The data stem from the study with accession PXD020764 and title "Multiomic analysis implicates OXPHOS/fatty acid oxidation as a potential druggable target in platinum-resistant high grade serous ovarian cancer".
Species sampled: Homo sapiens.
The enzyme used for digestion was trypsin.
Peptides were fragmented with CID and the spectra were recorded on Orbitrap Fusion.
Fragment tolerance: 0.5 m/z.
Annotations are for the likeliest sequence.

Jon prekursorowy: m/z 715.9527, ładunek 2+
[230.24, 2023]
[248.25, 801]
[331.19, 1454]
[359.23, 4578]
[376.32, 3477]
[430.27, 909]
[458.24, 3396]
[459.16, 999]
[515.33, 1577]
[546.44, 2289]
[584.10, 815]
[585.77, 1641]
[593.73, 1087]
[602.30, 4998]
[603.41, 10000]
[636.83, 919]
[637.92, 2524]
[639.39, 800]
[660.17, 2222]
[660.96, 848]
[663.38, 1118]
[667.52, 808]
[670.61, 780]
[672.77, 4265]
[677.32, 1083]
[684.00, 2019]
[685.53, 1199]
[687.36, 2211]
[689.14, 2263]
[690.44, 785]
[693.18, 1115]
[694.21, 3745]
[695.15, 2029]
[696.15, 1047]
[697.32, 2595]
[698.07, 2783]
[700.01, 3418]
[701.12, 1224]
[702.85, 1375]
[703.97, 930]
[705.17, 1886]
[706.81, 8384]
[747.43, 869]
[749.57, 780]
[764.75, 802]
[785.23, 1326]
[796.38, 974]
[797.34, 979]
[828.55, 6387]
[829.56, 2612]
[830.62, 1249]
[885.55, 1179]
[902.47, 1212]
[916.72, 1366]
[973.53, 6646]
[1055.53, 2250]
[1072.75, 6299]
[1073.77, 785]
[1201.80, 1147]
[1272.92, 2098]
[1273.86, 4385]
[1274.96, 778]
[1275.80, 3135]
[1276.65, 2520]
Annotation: 331.19: a(1), 359.23: b(1), 376.32: y(1), 430.27: a(2), 458.24: b(2), 459.16: b(2) 13C, 515.33: b(3), 546.44: y(2), 602.30: b(4), 603.41: y(3), 697.32: b(5)-H2O, 706.81: precursor-H2O²⁺, 828.55: b(6), 829.56: y(5), 830.62: y(5) 13C, 885.55: b(7), 916.72: y(6), 973.53: y(7), 1072.75: y(8), 1073.77: y(8) 13C
Likeliest peptide: (tmt)-EVGSIIGK(ac)K(tmt)
P(correct): 99%
Mods: a TMT 6/10/11-plex tag on the N-terminus, acetylation on K8 and a TMT 6/10/11-plex tag on K9 | Calculated mass: 1429.8910 Da | Error: -0.1 ppm | Intensity explained: 49% | Bond coverage: 7 of 8 | Precursor neutral mass: 1429.891 Da | Residues whose order the peaks leave open: none